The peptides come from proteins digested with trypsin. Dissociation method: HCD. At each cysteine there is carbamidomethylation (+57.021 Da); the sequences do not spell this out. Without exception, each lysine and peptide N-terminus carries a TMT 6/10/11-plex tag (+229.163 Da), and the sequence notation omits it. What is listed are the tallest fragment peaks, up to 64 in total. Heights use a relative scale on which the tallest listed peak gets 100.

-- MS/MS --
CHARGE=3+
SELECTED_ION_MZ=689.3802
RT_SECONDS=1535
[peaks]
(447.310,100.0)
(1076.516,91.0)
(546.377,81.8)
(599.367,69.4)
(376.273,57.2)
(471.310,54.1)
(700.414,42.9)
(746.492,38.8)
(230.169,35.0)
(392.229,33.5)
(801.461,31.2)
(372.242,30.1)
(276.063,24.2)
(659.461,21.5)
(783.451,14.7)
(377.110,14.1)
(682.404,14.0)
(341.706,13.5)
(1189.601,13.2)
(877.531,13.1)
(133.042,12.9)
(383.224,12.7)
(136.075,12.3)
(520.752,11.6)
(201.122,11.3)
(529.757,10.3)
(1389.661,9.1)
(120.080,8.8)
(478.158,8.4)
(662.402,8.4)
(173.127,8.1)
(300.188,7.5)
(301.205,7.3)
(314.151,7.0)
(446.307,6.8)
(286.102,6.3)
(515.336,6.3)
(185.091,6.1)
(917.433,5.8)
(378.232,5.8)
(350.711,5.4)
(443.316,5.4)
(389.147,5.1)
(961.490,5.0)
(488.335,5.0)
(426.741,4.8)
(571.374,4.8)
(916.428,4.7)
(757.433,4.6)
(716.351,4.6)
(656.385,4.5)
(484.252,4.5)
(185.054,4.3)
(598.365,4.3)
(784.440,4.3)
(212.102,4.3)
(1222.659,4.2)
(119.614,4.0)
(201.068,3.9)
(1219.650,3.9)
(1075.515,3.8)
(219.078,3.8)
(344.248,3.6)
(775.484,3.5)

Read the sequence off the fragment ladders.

For the precursor at m/z 689.3802 in charge state 3+, the neutral mass is 2065.119 Da.

Reading from the C-terminal end, the y series starts at water plus a proton (19.018):
y1 376.273: +357.255 = K(+229.16)
y2 447.310: +71.037 = A
y3 546.377: +99.067 = V
y4 659.461: +113.084 = L/I
y5 746.492: +87.031 = S
y6 877.531: +131.039 = M
Between the last y ion and the whole peptide (MH+): 1188.60 = an open gap

b-ion series, N-terminus onward, starting at 1.007 (a proton):
b1 301.205: +300.198 = A with the terminal +229.16
b2 372.242: +71.037 = A
b3 471.310: +99.068 = V
b4 599.367: +128.057 = Q
b5 700.414: +101.047 = T
b6 801.461: +101.047 = T
b7 961.490: +160.029 = C(+57.02)
b8 1076.516: +115.026 = D
b9 1189.601: +113.085 = L/I

Spectrum assigned to AAVQTTCDLMSLVAK (calc. 2065.132 Da). These steps cannot tell L from I.

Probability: 99%
Annotated peaks: 133.042: C(cam) immonium, 173.127: internal SL-CO, 201.068: internal MS-H2O, 201.122: internal SL, 219.078: internal MS, 230.169: whole tag, 276.063: internal CD, 300.188: internal SLV, 301.205: b1+, 344.248: a2+, 372.242: b2+, 376.273: y1+, 377.110: internal TCD, 389.147: internal CDL, 443.316: a3+, 447.310: y2+, 471.310: b3+, 478.158: internal TTCD, 546.377: y3+, 571.374: a4+, 599.367: b4+, 659.461: y4+, 682.404: b5-H2O+, 700.414: b5+, 746.492: y5+, 783.451: b6-H2O+, 784.440: b6-NH3+, 801.461: b6+, 877.531: y6+, 961.490: b7+, 1076.516: b8+, 1189.601: b9+, 1389.661: b11-H2O+